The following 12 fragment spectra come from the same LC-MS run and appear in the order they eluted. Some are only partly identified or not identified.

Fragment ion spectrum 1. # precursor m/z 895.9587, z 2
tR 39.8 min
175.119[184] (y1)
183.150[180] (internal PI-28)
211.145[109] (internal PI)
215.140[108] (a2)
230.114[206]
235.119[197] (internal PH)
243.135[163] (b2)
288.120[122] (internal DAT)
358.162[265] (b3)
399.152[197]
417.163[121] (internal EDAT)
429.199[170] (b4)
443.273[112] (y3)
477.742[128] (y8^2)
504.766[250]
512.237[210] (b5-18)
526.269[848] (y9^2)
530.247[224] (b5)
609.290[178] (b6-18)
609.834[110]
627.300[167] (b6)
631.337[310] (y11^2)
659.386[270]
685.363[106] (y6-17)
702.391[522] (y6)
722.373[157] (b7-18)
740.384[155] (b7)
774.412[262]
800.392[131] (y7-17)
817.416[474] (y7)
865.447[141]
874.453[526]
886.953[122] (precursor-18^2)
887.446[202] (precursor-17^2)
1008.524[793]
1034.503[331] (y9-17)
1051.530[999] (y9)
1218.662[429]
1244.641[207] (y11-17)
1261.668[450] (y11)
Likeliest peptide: IEDATPIPHDGTTPK(+43.01)R
Reliability: probable
Competing matches: nothing close
Modifications: carbamylation on K15; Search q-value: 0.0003; From protein: Small ribosomal subunit protein uS11 (rps11, Q6LXM9); Measured neutral mass: 1789.903 Da

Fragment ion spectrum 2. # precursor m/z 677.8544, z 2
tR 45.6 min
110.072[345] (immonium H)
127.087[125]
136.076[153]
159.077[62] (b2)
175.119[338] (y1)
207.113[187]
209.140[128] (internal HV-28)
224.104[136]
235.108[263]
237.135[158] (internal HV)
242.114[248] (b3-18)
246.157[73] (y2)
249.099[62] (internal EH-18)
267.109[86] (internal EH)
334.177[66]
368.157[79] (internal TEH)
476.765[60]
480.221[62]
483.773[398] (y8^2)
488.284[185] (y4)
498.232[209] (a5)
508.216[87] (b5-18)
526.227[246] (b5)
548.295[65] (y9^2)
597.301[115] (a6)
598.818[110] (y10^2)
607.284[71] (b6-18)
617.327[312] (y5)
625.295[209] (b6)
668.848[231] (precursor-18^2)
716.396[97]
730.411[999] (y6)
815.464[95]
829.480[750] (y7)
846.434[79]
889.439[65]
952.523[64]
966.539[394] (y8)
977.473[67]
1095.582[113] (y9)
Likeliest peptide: GTTEHVIEE(+14.02)VAR
Reliability: probable
Competing matches: nothing close
Modifications: methylation on E9; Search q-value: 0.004; Measured neutral mass: 1353.694 Da

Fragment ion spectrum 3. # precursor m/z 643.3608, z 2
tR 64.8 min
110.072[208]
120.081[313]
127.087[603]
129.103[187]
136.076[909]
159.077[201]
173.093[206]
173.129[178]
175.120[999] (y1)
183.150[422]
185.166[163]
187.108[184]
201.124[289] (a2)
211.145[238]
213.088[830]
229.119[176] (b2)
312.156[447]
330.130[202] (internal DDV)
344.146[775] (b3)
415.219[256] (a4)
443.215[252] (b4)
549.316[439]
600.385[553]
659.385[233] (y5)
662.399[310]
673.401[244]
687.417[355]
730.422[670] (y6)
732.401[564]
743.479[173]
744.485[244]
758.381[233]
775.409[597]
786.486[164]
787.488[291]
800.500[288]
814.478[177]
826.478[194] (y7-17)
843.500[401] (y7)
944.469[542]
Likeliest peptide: IDDVIAAEK(+43.01)LR
Reliability: probable
Competing matches: nothing close
Modifications: carbamylation on K9; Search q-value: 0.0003; Measured neutral mass: 1284.707 Da

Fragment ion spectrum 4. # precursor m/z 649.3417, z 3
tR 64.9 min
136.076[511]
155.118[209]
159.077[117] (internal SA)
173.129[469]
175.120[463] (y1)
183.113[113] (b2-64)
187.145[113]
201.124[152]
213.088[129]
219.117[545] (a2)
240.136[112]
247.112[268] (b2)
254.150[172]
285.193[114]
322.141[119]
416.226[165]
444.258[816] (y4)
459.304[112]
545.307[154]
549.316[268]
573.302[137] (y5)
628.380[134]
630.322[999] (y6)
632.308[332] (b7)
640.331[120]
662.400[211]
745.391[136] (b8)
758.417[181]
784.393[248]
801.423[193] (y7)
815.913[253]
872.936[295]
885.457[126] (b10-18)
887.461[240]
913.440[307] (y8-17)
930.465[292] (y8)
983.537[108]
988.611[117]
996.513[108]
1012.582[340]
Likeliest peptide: M(+15.99)VSAVGAIGTIEK(+43.01)GEPTAR
Reliability: probable
Competing matches: nothing close
Modifications: oxidation on M1 and carbamylation on K13; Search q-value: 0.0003; Measured neutral mass: 1945.003 Da

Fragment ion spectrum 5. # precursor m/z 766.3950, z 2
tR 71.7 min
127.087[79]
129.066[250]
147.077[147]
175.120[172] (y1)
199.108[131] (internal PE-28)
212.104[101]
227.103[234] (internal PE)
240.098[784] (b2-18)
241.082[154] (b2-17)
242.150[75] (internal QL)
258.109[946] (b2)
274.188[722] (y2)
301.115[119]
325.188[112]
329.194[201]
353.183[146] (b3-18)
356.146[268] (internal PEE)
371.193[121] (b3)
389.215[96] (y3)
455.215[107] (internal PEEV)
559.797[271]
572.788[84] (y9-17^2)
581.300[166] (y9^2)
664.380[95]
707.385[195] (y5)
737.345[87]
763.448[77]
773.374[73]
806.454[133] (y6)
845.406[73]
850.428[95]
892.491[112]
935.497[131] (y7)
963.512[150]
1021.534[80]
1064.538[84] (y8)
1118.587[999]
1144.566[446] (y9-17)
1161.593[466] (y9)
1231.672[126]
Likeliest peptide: EQLPEEVFK(+43.01)DVR
Reliability: probable
Competing matches: nothing close
Modifications: carbamylation on K9; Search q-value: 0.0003; From protein: Translation initiation factor 2 subunit beta (eif2b, Q6M0H3); Measured neutral mass: 1530.775 Da

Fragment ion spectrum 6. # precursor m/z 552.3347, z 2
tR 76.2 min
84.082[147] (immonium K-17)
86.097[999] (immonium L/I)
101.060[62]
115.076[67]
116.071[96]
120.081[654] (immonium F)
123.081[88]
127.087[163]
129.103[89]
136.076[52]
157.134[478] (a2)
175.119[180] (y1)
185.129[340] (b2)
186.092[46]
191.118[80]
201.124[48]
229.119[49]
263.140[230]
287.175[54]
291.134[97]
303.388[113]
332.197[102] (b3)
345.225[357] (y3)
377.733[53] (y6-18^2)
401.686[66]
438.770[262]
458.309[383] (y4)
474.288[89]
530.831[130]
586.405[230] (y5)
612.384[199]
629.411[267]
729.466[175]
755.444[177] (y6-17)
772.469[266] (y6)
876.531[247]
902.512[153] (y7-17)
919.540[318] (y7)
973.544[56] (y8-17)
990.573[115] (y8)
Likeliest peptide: LAFE(+57.02)KLGLR
Reliability: favoured
Competing matches: nothing close
Measured neutral mass: 1102.655 Da

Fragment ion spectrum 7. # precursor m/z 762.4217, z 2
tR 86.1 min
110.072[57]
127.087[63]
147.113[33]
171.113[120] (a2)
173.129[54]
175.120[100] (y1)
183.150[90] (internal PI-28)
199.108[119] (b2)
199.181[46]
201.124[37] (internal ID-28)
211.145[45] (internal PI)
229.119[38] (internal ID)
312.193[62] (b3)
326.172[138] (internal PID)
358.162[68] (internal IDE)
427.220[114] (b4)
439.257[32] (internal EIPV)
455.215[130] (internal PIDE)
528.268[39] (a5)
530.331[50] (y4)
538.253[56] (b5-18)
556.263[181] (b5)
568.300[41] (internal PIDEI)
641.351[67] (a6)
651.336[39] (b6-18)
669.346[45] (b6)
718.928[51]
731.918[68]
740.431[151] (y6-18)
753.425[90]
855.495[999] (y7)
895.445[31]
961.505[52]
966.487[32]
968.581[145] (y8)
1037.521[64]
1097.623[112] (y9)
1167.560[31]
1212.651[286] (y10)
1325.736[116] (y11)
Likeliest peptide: TPIDEIPVEIVE(+14.02)R
Reliability: probable
Competing matches: nothing close
Modifications: methylation on E12; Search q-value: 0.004; From protein: S-adenosylmethionine synthase (mat, P0CW62); Measured neutral mass: 1522.829 Da

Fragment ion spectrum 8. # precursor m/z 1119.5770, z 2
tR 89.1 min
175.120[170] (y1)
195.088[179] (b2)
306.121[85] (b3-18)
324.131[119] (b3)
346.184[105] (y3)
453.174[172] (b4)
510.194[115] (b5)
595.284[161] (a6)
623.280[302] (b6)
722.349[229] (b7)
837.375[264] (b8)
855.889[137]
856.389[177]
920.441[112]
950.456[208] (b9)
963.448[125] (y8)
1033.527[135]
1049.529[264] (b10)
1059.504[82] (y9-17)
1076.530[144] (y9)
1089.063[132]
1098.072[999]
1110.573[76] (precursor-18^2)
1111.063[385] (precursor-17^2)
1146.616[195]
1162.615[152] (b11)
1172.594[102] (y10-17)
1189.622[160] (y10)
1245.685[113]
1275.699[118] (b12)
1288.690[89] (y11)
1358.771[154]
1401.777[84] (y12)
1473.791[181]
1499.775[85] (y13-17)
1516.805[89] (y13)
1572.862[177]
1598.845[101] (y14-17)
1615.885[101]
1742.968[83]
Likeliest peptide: HGEEGIVDLVILSETK(+43.01)EGNR
Reliability: favoured
Competing matches: nothing close
Measured neutral mass: 2237.139 Da

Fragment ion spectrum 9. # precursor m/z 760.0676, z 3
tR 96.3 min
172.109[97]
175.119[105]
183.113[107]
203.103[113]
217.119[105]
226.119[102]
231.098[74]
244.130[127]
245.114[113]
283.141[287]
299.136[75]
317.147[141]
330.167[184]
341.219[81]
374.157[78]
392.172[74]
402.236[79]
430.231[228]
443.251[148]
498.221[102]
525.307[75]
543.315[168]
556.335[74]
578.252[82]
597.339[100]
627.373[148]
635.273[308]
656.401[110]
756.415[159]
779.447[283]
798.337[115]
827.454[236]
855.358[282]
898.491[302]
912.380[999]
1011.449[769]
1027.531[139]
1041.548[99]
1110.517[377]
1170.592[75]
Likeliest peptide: unassigned
Measured neutral mass: 2277.181 Da

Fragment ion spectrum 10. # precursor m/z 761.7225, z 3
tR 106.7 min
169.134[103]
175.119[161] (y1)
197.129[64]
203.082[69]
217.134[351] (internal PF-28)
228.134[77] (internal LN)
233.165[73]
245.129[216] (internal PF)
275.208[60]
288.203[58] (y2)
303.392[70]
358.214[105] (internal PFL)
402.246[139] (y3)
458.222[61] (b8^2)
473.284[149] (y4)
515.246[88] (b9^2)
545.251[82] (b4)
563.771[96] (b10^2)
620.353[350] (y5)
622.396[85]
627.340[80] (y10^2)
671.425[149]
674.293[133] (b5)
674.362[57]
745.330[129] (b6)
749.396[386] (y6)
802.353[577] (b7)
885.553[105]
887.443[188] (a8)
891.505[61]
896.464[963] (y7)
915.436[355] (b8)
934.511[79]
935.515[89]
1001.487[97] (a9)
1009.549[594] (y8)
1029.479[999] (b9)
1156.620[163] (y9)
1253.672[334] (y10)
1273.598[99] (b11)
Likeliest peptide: RC(+57.02)VEEAGLNPFLFEFANIR selected as M+1
Reliability: secure
Competing matches: nothing close
Modifications: carbamidomethylation on C2; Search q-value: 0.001; Measured neutral mass: 2282.146 Da (M+1 peak)

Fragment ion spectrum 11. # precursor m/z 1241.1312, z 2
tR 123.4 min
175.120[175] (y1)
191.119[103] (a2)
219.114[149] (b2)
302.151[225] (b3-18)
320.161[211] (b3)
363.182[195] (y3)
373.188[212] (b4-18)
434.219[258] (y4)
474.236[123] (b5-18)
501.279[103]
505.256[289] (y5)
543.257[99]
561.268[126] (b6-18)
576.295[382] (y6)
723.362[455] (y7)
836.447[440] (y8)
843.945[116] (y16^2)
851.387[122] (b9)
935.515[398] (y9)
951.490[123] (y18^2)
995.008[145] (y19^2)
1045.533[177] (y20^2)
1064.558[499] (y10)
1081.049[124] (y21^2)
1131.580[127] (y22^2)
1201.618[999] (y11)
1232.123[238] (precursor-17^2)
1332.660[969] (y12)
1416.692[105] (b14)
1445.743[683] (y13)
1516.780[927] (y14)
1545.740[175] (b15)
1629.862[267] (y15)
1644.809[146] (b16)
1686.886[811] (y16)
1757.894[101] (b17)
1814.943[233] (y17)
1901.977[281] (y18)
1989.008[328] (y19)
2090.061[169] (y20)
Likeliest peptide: AFTATSSQGLALMHEVLFAAAGMR selected as M+1
Reliability: secure
Competing matches: nothing close
Modifications: none; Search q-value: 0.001; Measured neutral mass: 2480.248 Da (M+1 peak)

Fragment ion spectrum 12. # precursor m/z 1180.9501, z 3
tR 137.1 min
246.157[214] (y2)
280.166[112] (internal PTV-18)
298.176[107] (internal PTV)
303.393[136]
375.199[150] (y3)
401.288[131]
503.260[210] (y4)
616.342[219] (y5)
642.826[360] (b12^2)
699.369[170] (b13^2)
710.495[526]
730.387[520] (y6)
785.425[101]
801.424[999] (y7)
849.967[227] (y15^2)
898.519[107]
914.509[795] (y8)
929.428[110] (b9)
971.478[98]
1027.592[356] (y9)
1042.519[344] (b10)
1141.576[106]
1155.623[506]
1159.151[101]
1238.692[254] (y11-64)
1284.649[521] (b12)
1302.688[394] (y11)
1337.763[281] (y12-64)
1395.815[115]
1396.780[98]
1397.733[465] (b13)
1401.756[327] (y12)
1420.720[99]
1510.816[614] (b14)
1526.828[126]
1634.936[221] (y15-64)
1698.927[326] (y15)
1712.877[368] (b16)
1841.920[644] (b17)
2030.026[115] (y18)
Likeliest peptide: ALGAESDREIIELISDEPTVVM(+15.99)QLIANLQEAR selected as M+1
Reliability: secure
Competing matches: nothing close
Modifications: oxidation on M22; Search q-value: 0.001; Measured neutral mass: 3539.828 Da (M+1 peak)

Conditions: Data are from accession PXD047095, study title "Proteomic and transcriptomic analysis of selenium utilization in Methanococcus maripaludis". Source species: Methanococcus maripaludis. Cell pellets lysed in urea/thiourea, reduced with DTT, alkylated with iodoacetamide, trypsin digested, ZipTip C18 desalted; nanoLC on Acclaim PepMap C18 with label-free DDA on a Q Exactive HF via NanoMate. Recorded for this sample: strain: JJ (DSM 2067); genome: CP026606; material: cells; medium: McSe medium. The digestion used trypsin. Fragmentation: HCD.